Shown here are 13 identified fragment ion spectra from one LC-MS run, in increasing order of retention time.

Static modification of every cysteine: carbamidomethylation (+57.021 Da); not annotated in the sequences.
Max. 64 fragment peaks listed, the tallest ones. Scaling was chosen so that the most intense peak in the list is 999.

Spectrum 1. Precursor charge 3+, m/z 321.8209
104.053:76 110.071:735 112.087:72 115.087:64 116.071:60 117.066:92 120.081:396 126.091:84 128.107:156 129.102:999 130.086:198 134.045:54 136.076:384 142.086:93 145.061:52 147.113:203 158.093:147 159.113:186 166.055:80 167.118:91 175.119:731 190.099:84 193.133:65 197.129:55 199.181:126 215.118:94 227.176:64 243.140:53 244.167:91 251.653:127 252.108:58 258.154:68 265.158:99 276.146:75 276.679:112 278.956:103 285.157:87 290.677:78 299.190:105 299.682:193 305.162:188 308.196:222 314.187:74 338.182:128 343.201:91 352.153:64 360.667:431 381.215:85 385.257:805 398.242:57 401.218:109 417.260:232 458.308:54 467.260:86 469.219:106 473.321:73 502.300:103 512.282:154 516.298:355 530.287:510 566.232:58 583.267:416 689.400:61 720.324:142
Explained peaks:
- 175.12: y(1) +R
- 338.18: y(2) +Y
- 469.22: y(3) +M
- 583.27: y(4) +N
- 720.32: y(5) +H
- 360.67: y(5)++
- 145.06: b(2) +SG
- 158.09: y(1)-NH3
- 352.15: y(5)-NH3++
- 117.07: a(2)
- 104.05: immonium M
- 110.07: immonium H
- 112.09: immonium R-NH3
- 136.08: immonium Y
Interpretation: SGVHNMYR - confident
Modifications: none; Chemical formula: C40H62N14O12S; Observed mass: 962.441 Da

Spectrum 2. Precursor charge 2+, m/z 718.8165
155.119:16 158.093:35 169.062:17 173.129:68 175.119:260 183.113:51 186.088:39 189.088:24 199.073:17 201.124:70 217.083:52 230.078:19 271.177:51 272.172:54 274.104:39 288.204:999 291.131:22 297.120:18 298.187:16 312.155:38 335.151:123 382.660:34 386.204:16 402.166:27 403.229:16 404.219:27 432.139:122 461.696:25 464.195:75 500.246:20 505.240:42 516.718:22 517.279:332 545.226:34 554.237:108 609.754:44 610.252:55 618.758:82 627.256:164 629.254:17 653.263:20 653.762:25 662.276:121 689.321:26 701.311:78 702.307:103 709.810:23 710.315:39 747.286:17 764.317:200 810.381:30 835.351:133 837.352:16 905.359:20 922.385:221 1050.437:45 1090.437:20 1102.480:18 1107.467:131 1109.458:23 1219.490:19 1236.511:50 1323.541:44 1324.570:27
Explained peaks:
- 175.12: y(1) +R
- 335.15: y(2) +C
- 464.20: y(3) +E
- 627.26: y(4) +Y
- 764.32: y(5) +H
- 835.35: y(6) +A
- 922.39: y(7) +S
- 461.70: y(7)++
- 1050.44: y(8) +Q
- 1107.47: y(9) +G
- 554.24: y(9)++
- 1236.51: y(10) +E
- 618.76: y(10)++
- 1323.54: y(11) +S
- 662.28: y(11)++
- 201.12: b(2) +LS
- 810.38: b(8)
- 1102.48: b(10) +YE
- 158.09: y(1)-NH3
- 747.29: y(5)-NH3
- 905.36: y(7)-NH3
- 516.72: y(8)-H2O++
- 1090.44: y(9)-NH3
- 545.23: y(9)-H2O++
- 1219.49: y(10)-NH3
- 609.75: y(10)-H2O++
- 610.25: y(10)-NH3++
- 653.26: y(11)-H2O++
- 653.76: y(11)-NH3++
- 183.11: b(2)-H2O
- 312.16: b(3)-H2O
- 173.13: a(2)
- 709.81: precursor-H2O++
- 186.09: internal GQ
- 189.09: internal SE-CO
- 199.07: internal SE-H2O
- 217.08: internal SE
- 274.10: internal SEG
- 402.17: internal SEGQ
- 710.32: precursor-H2O++ isotope
Interpretation: LSEGQSAHYECR - confident
Modifications: only the fixed ones; Chemical formula: C58H89N19O22S; Source protein: KETTIN (Bmkettin, Q8T103); Residues: 1857-1868; Observed mass: 1435.618 Da

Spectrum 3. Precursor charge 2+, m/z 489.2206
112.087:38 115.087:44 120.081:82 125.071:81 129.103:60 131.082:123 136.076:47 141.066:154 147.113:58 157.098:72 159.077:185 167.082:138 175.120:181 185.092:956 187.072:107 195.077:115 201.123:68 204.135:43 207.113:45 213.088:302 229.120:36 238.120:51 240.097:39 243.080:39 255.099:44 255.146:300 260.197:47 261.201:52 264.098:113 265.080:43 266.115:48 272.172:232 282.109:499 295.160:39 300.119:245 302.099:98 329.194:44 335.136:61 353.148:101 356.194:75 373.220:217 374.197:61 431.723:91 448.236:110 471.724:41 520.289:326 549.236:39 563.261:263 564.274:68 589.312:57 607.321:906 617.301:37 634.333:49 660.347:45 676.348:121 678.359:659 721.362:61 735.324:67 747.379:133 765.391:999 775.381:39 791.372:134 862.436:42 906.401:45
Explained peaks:
- 175.12: y(1) +R
- 448.24: y(3) +CL
- 563.26: y(4) +D
- 676.35: y(5) +I
- 791.37: y(6) +D
- 906.40: y(7) +D
- 187.07: b(2) +AD
- 302.10: b(3) +D
- 159.08: a(2)
- 112.09: immonium R-NH3
Interpretation: ADDIDCLR - probable
Modifications: only the fixed ones; Chemical formula: C38H64N12O16S; Source protein: Uncharacterized protein (101735573, A0A8R1WKW4); Residues: 45-52; Observed mass: 976.427 Da
Likely co-fragmented peptide: DPSASFTPR, 2+, precursor 489.24. Ions: b(2) 213.09, y(2) 272.17, b(3) 300.12, y(3) 373.22, y(4) 520.29, y(5) 607.32, y(6) 678.36, y(7) 765.39

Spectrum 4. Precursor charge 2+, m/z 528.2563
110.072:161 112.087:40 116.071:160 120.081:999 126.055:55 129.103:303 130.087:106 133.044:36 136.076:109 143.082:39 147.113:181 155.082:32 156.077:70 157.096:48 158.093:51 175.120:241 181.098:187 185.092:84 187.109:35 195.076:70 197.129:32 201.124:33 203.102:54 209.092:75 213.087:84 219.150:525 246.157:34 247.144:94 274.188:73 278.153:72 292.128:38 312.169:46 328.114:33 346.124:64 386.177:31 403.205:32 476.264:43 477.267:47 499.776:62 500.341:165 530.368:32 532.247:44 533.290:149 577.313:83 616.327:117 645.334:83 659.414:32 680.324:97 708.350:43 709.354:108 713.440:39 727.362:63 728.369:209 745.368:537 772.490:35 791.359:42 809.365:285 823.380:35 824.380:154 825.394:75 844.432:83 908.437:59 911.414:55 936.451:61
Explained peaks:
- 175.12: y(1) +R
- 274.19: y(2) +V
- 533.29: y(4) +CV
- 680.32: y(5) +M[Oxidation]
- 809.37: y(6) +E
- 908.44: y(7) +V
- 247.14: b(2) +FV
- 158.09: y(1)-NH3
- 616.33: y(5)-CH4SO
- 745.37: y(6)-CH4SO
- 791.36: y(6)-H2O
- 844.43: y(7)-CH4SO
- 219.15: a(2)
- 112.09: immonium R-NH3
- 120.08: immonium F
- 133.04: immonium C(cam)
Interpretation: FVEM[Oxidation]CVVR - confident
Modifications: oxidation on M4; Chemical formula: C45H74N12O13S2; Source protein: Galectin (A0A8R2M687); Residues: 64-71; Observed mass: 1054.498 Da

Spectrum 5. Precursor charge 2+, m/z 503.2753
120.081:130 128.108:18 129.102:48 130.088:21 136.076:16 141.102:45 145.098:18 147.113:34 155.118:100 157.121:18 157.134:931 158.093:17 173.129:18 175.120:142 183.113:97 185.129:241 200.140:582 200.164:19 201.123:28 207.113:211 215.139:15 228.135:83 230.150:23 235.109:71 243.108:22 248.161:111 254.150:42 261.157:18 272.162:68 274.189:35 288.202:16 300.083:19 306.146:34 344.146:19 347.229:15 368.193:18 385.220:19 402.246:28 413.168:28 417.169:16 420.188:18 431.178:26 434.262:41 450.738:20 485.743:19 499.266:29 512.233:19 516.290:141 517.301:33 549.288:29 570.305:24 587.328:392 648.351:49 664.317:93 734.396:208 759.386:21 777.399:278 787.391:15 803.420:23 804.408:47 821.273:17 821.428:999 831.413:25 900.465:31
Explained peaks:
- 175.12: y(1) +R
- 274.19: y(2) +V
- 402.25: y(3) +Q
- 516.29: y(4) +N
- 587.33: y(5) +A
- 734.40: y(6) +F
- 821.43: y(7) +S
- 185.13: b(2) +AI
- 272.16: b(3) +S
- 158.09: y(1)-NH3
- 385.22: y(3)-NH3
- 499.27: y(4)-NH3
- 570.31: y(5)-NH3
- 803.42: y(7)-H2O
- 804.41: y(7)-NH3
- 254.15: b(3)-H2O
- 157.13: a(2)
- 173.13: internal IS-CO
- 183.11: internal IS-H2O
- 200.14: internal QV-CO
- 201.12: internal IS
- 207.11: internal SF-CO
- 228.14: internal QV
- 235.11: internal SF
- 243.11: internal NQ
- 306.15: internal SFA
- 420.19: internal SFAN
- 120.08: immonium F
Interpretation: AISFANQVR - probable
Modifications: none; Chemical formula: C44H72N14O13; Source protein: Gelsolin-like domain-containing protein (A0A8R2HNI6); Residues: 230-238; Observed mass: 1004.536 Da

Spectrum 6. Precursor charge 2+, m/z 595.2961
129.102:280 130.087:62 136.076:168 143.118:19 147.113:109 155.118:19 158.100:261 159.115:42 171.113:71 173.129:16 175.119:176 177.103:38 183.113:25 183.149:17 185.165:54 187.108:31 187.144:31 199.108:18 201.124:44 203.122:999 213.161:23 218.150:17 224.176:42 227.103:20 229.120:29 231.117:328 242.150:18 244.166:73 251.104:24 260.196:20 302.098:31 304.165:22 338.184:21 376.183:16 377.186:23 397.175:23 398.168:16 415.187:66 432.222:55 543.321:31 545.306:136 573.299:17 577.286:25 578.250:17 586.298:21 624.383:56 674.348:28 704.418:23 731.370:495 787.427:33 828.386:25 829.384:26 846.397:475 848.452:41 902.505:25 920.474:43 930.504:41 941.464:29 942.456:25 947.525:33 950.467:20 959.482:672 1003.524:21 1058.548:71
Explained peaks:
- 175.12: y(1) +R
- 304.17: y(2) +E
- 432.22: y(3) +Q
- 545.31: y(4) +I
- 674.35: y(5) +E
- 731.37: y(6) +G
- 846.40: y(7) +D
- 959.48: y(8) +L
- 1058.55: y(9) +V
- 231.12: b(2) +MV
- 828.39: y(7)-H2O
- 941.46: y(8)-H2O
- 942.46: y(8)-NH3
- 203.12: a(2)
- 586.30: precursor-H2O++
- 185.17: internal VL-CO
- 201.12: internal LD-CO
- 213.16: internal VL
- 229.12: internal LD
- 242.15: internal IQ
- 302.10: internal DGE
- 829.38: y(7)-H2O isotope
Interpretation: MVLDGEIQER - confident
Modifications: none; Chemical formula: C49H84N14O18S; Source protein: Saccharopine dehydrogenase (NAD(+), L-glutamate-forming) (A0A8R1WK16); Residues: 889-898; Observed mass: 1188.578 Da

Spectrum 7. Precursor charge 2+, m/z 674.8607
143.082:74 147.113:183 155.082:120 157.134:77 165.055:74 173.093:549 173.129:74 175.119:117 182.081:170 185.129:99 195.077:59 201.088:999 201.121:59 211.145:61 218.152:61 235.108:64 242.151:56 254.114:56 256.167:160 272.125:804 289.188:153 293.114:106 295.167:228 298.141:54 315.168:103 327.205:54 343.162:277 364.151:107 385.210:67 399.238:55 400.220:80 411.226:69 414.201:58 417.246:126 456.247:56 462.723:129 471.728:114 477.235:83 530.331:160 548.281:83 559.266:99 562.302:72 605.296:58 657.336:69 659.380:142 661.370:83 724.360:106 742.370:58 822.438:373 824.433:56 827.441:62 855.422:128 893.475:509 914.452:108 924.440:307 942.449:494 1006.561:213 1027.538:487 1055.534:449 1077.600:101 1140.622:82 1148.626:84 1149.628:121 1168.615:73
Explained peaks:
- 147.11: y(1) +K
- 218.15: y(2) +A
- 289.19: y(3) +A
- 417.25: y(4) +Q
- 530.33: y(5) +L
- 659.38: y(6) +E
- 822.44: y(7) +Y
- 893.48: y(8) +A
- 1006.56: y(9) +L
- 1077.60: y(10) +A
- 1148.63: y(11) +A
- 201.09: b(2) +AE
- 272.13: b(3) +A
- 343.16: b(4) +A
- 456.25: b(5) +L
- 201.12: y(2)-NH3
- 399.24: y(4)-H2O
- 400.22: y(4)-NH3
- 254.11: b(3)-H2O
- 173.09: a(2)
- 315.17: a(4)
- 143.08: internal AA
- 157.13: internal AL-CO
- 185.13: internal AL
- 235.11: internal AY
- 242.15: internal LQ
- 256.17: internal AAL
- 293.11: internal YE
- 327.21: internal AALA
- 364.15: internal AYE
- 385.21: internal EAAL
- 477.24: internal LAYE
Interpretation: AEAALAYELQAAK - confident
Modifications: none; Chemical formula: C60H97N15O20; Observed mass: 1347.707 Da

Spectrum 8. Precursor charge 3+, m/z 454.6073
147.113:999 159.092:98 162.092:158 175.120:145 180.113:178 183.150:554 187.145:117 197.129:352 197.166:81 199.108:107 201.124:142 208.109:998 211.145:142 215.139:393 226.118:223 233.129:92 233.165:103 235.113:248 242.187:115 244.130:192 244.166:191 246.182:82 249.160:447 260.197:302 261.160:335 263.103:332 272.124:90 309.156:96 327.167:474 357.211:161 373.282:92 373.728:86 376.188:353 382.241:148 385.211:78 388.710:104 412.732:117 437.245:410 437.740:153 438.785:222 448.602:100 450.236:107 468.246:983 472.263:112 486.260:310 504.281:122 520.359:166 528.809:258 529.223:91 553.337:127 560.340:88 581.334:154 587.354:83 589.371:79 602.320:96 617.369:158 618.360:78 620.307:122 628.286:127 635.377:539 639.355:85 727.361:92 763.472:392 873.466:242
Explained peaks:
- 147.11: y(1) +K
- 260.20: y(2) +I
- 373.28: y(3) +L
- 187.15: y(3)++
- 635.38: y(5) +DF
- 763.47: y(6) +K
- 382.24: y(6)++
- 438.79: y(7)++ +I
- 560.34: y(9)++ +KD
- 486.26: b(4)
- 242.19: y(2)-H2O
- 617.37: y(5)-H2O
- 373.73: y(6)-NH3++
- 468.25: b(4)-H2O
- 581.33: b(5)-H2O
- 412.73: b(7)-H2O++
- 215.14: a(2)
- 448.60: precursor-H2O+++
- 376.19: internal DFL
- 504.28: internal IKDF
Interpretation: EIKDIKDFLIK - confident
Modifications: none; Chemical formula: C64H108N14O18; Source protein: Large ribosomal subunit protein eL38 (RpL38, Q5UAP8); Residues: 4-14; Observed mass: 1360.800 Da

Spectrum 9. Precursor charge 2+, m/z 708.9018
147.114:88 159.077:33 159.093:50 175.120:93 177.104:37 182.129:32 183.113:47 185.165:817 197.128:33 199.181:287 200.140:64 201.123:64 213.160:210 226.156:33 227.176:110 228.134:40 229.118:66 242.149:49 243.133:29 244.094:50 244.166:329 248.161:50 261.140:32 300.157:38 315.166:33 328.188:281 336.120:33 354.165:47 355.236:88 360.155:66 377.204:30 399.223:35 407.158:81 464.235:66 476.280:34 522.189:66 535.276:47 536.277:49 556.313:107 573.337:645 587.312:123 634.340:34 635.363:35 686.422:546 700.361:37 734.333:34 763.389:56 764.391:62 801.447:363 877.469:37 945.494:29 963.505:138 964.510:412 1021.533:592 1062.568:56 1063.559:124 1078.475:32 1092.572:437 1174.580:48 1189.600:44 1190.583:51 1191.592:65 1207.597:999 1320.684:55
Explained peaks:
- 147.11: y(1) +K
- 248.16: y(2) +T
- 377.20: y(3) +E
- 464.24: y(4) +S
- 535.28: y(5) +A
- 634.34: y(6) +V
- 763.39: y(7) +E
- 963.51: y(9) +SL
- 1062.57: y(10) +V
- 227.18: b(2) +LL
- 355.24: b(3) +Q
- 945.49: y(9)-H2O
- 587.31: y(11)-NH3++
- 199.18: a(2)
Interpretation: LLQVSLEVASETK - probable
Modifications: none; Chemical formula: C62H109N15O22; Source protein: Angiotensin-converting enzyme (B9X255); Residues: 72-84; Observed mass: 1415.789 Da

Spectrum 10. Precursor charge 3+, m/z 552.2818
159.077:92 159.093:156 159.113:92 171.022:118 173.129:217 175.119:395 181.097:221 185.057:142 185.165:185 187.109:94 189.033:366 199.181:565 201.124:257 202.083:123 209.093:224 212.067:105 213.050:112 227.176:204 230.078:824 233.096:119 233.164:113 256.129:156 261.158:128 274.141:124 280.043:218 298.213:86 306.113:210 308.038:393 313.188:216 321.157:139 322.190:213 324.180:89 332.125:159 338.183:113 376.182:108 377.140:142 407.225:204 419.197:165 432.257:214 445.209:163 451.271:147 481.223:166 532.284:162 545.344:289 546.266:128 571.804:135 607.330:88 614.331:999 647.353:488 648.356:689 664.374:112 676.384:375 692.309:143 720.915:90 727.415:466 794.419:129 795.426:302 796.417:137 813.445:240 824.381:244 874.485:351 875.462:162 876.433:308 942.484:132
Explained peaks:
- 175.12: y(1) +R
- 432.26: y(4) +GSL
- 545.34: y(5) +L
- 676.38: y(6) +M
- 813.45: y(7) +H
- 407.23: y(7)++
- 942.48: y(8) +E
- 571.80: y(10)++ +SL
- 607.33: y(11)++ +A
- 795.43: y(7)-H2O
- 796.42: y(7)-NH3
- 209.09: b(2)-NH3
- 824.38: b(8)-H2O
- 481.22: b(9)-H2O++
Interpretation: QPESASLEHMLGSLR - confident
Modifications: none; Chemical formula: C69H115N21O24S; Observed mass: 1653.824 Da

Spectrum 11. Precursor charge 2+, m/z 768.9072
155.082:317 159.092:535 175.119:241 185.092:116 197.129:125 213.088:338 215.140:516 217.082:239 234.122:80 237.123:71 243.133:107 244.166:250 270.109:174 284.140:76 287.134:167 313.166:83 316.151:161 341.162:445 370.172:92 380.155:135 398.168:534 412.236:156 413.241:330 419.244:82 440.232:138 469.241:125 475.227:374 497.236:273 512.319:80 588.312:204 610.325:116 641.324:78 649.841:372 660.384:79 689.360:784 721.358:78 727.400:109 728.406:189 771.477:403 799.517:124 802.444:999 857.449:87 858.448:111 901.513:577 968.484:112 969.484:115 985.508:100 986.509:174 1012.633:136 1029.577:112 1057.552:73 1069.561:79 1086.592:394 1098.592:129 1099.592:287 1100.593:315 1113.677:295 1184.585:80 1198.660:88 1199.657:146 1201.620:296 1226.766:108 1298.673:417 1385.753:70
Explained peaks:
- 244.17: y(2) +PK
- 727.40: y(7)
- 155.08: b(2) +GP
- 341.16: b(3) +W
- 440.23: b(4) +V
- 313.17: a(3)
- 412.24: a(4)
- 159.09: immonium W
Interpretation: GPWVIQEPDLSAPK - probable
Modifications: none; Chemical formula: C71H109N17O21; Source protein: Carboxylic ester hydrolase (101737366, A0A8R1WMJ4); Residues: 233-246; Observed mass: 1535.800 Da

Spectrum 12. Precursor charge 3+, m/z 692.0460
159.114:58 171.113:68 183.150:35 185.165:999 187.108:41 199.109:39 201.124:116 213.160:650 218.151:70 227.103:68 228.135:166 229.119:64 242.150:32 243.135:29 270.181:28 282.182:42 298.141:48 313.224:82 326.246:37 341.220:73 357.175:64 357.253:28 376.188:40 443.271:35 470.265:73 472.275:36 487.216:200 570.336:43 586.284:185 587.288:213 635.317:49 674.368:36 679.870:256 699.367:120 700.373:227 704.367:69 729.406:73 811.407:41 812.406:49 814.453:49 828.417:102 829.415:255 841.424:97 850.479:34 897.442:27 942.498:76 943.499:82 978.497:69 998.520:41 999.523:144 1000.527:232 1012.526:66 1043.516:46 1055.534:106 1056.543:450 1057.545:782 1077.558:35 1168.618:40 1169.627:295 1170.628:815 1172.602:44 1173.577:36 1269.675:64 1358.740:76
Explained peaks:
- 704.37: y(8)
- 841.42: y(9) +H
- 978.50: y(10) +H
- 1077.56: y(11) +V
- 1358.74: y(14) +PLA
- 679.87: y(14)++
- 729.41: y(15)++ +V
- 814.45: y(17)++ +GL
- 229.12: b(2) +DL
- 376.19: b(3) +F
- 201.12: a(2)
Interpretation: DLFAGLVPLAVHHAAAASSAR - probable
Modifications: none; Chemical formula: C93H148N28O26; Source protein: BRO1 domain-containing protein (A0A8R1WH06); Residues: 350-370; Observed mass: 2073.116 Da

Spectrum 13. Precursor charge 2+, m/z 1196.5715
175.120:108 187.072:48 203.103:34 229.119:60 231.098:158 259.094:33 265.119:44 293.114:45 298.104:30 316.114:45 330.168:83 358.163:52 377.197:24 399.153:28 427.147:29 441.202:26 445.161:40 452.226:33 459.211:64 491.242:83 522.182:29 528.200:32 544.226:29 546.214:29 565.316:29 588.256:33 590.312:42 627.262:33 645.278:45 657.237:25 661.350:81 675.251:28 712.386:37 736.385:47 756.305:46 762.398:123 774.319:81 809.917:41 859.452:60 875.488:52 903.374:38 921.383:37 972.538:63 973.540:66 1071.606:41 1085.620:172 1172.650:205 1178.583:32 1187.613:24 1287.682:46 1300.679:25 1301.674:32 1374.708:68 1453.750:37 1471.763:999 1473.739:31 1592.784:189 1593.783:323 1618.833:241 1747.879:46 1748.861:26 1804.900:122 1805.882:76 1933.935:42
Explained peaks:
- 175.12: y(1) +R
- 377.20: y(3) +AM
- 491.24: y(4) +N
- 590.31: y(5) +V
- 661.35: y(6) +A
- 762.40: y(7) +T
- 875.49: y(8) +L
- 1085.62: y(10) +PL
- 1172.65: y(11) +S
- 1287.68: y(12) +D
- 1374.71: y(13) +S
- 1471.76: y(14) +P
- 736.39: y(14)++
- 1618.83: y(15) +F
- 809.92: y(15)++
- 1747.88: y(16) +E
- 1804.90: y(17) +G
- 1933.94: y(18) +E
- 231.10: b(2) +TE
- 330.17: b(3) +V
- 459.21: b(4) +E
- 588.26: b(5) +E
- 645.28: b(6) +G
- 774.32: b(7) +E
- 921.38: b(8) +F
- 1453.75: y(14)-H2O
- 441.20: b(4)-H2O
- 627.26: b(6)-H2O
- 756.31: b(7)-H2O
- 903.37: b(8)-H2O
- 203.10: a(2)
- 187.07: internal EG
- 229.12: internal EV
- 259.09: internal EE
- 298.10: internal EEG-H2O
- 316.11: internal EEG
- 358.16: internal EVE
- 445.16: internal EEGE
Interpretation: TEVEEGEFPSDSPLLTAVNAMR - confident
Modifications: none; Chemical formula: C102H162N26O38S; Observed mass: 2391.128 Da

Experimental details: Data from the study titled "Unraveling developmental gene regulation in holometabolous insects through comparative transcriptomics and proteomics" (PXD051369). In terms of species, the sample is from Bombyx mori. Conditions of this sample: material: whole animal; time: pupa, day 3 post-pupation; stage: pupa. For digestion, trypsin was used. The fragmentation method was HCD, and the measurements were made on Orbitrap Exploris 480.